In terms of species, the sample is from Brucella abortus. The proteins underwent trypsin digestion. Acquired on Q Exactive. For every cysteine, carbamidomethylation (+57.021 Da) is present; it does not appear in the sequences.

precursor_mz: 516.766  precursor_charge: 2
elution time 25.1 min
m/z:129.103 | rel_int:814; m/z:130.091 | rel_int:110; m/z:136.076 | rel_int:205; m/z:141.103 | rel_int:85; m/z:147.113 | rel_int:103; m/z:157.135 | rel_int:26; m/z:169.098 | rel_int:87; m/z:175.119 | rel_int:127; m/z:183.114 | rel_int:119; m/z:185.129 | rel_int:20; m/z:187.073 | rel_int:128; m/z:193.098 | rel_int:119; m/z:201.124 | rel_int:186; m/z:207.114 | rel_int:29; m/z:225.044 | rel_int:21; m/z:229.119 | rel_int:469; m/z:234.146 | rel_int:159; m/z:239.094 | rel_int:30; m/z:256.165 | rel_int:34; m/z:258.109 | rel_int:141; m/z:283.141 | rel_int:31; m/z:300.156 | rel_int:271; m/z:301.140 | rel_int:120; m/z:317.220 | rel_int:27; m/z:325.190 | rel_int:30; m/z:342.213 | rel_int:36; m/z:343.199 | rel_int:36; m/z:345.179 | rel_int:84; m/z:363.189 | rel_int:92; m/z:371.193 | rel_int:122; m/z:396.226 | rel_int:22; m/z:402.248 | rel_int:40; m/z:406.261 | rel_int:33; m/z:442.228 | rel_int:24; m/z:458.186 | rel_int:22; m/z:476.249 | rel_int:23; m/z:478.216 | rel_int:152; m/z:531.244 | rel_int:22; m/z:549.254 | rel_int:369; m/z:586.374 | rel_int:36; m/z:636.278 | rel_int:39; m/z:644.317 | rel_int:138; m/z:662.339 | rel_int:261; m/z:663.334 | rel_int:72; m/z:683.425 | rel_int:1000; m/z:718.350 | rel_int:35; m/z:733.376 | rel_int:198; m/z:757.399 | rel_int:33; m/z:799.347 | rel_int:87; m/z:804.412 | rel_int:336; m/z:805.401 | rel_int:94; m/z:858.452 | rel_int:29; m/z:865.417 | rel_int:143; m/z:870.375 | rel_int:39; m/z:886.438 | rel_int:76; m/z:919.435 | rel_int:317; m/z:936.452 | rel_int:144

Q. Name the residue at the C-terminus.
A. Lysine (K).

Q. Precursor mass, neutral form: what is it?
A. 1031.517 Da, where the mass equals 2 times (m/z − 1.00728).

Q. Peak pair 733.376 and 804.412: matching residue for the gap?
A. For a gap of 71.036, the match is alanine (A), with residue mass 71.037.

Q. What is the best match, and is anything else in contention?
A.
1. IDAAIADESK (prob. 99%)

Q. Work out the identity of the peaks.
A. y1-H2O (129.103); y1 (147.113); int AI-CO (157.135); int AI (185.129); int DA (187.073); a2 (201.124); b2 (229.119); y2 (234.146); int AAI (256.165); int DAA (258.109); b3 (300.156); a4 (343.199); y3-H2O (345.179); y3 (363.189); b4 (371.193); y4 (478.216); y5-H2O (531.244); y5 (549.254); y6 (662.339); y7 (733.376); y8 (804.412); y9 (919.435)

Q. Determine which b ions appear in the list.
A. b2, b3 and b4.